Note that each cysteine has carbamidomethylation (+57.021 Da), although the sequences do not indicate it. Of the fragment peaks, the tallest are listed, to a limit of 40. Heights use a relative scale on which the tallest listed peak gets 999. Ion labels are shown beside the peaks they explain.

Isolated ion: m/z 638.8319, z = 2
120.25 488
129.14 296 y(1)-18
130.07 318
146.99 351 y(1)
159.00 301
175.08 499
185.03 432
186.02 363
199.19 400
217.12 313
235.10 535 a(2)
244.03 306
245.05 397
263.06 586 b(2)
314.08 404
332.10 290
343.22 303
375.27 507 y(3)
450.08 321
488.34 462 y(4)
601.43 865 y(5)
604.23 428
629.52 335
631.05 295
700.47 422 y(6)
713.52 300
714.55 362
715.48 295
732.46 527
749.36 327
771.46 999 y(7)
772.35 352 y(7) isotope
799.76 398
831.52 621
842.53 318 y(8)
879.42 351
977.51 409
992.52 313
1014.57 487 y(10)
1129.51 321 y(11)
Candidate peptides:
* FDGN(deam)AAVLLNNK (0.98)
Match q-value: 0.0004
Residues whose order the peaks leave open: G3-N4

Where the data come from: The protein sample was treated with trypsin for digestion. Instrument: Orbitrap Fusion (fragmentation by HCD). Fragment m/z values are accurate only to about 0.5.